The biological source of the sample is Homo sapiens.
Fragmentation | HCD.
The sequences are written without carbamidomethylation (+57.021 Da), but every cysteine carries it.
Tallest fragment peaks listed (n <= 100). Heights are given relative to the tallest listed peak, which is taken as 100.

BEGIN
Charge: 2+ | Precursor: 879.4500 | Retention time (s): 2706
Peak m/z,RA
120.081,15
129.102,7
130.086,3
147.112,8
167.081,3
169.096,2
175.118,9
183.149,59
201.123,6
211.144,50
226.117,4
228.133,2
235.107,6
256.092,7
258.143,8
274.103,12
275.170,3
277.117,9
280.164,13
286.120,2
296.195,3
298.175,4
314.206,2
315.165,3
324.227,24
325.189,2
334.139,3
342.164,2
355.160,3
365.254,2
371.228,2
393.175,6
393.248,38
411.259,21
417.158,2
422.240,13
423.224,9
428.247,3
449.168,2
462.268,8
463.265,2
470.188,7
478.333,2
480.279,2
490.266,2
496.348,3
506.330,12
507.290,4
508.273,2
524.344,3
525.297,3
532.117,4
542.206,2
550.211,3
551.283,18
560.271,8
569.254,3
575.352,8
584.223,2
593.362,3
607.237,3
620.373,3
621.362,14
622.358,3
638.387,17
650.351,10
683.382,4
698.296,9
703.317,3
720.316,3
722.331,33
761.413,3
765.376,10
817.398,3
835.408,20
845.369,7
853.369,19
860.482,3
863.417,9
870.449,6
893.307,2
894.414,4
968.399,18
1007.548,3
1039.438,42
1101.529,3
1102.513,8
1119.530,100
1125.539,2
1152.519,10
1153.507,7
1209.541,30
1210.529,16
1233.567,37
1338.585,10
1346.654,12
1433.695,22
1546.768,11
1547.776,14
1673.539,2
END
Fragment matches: 120.081 imm. F; 129.102 y1-H2O; 130.086 y1-NH3; 147.112 y1; 183.149 a2; 201.123 LS internal; 211.144 b2; 226.117 PQ internal; 228.133 LN internal; 258.143 y2-NH3; 275.170 y2; 277.117 EF internal; 296.195 ILS-H2O internal; 314.206 ILS internal; 315.165 SLN internal; 324.227 b3; 325.189 LNP internal; 355.160 PQE internal; 393.248 b4-H2O; 411.259 b4; 422.240 y3; 428.247 LSLN internal; 470.188 PQED internal; 496.348 a5; 506.330 b5-H2O; 524.344 b5; 551.283 y4; 560.271 y9^2+; 569.254 PQEDV internal; 620.373 b6-H2O; 621.362 b6-NH3; 638.387 b6; 650.351 y5; 698.296 PQEDVE internal; 765.376 y6; 870.449 precursor-NH3^2+; 894.414 y7; 1101.529 y9-H2O; 1102.513 y9-NH3; 1119.530 y9; 1233.567 y10; 1346.654 y11; 1433.695 y12; 1546.768 y13; 1547.776 y13 M+1
Possible identities: {"PILSLNPQEDVEFQK as its M+1 isotope": "90%"}
Mods: none; Monoisotopic mass: 1755.9043 Da; Order not shown by the fragments: P1-I2, P7-Q8